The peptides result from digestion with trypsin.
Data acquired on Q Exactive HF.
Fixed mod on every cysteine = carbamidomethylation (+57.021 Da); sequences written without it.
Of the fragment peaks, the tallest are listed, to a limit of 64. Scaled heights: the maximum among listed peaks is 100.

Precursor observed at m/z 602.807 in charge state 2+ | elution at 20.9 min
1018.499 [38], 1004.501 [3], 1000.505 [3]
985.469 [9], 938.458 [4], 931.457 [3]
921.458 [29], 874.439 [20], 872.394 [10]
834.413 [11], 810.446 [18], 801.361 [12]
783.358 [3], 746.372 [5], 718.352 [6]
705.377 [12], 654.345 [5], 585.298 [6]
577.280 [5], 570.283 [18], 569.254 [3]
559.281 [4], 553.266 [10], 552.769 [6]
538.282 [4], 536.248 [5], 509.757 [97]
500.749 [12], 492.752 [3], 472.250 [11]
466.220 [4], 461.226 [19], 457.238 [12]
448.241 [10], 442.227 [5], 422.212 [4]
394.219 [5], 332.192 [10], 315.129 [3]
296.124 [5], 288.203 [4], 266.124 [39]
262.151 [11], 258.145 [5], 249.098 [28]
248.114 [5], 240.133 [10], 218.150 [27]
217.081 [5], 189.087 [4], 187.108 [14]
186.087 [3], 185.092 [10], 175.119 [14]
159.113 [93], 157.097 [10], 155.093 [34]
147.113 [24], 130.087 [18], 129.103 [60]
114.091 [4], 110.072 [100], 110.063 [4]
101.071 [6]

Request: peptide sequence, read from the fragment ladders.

The precursor's neutral mass is 1203.599 Da, given m/z 602.807 and charge 2+.

y-ion ladder, read starting at the C-terminus, from H2O plus a proton (19.018):
y1 147.113: +128.095 = K
y2 218.150: +71.037 = A
y4 448.241: +230.091 = a mass that would fit E + T, or M + V
y5 577.280: +129.039 = E
y6 705.377: +128.097 = K
y7 834.413: +129.036 = E
y8 921.458: +87.045 = S
y9 1018.499: +97.041 = P
Final y -> MH+: 186.11 = a mass that would fit S + V

What the steps support is (186.11 Da)PSEKE(230.091 Da)AK; they leave the rest open.

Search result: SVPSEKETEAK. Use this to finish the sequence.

186.11 = SV (calculated 186.100)
230.091 = TE (calculated 230.090)
The whole peptide comes to 1203.598 Da, against 1203.599 measured.

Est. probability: 99%
Interpreted peaks: 509.757 [y9++]; 159.113 [a2+]; 129.103 [y1-H2O+]; 1018.499 [y9+]; 921.458 [y8+]; 218.150 [y2+]; 147.113 [y1+]; 461.226 [y8++]; 130.087 [y1-NH3+]; 187.108 [b2+]; 500.749 [y9-H2O++]; 705.377 [y6+]; 834.413 [y7+]; 240.133 [EK-H2O internal]; 448.241 [y4+]; 185.092 [PS internal]; 157.097 [PS-CO internal]; 442.227 [PSEK internal]; 258.145 [EK internal]; 577.280 [y5+]; 217.081 [SE internal]; 189.087 [SE-CO internal]; 559.281 [y10++]; 1000.505 [y9-H2O+]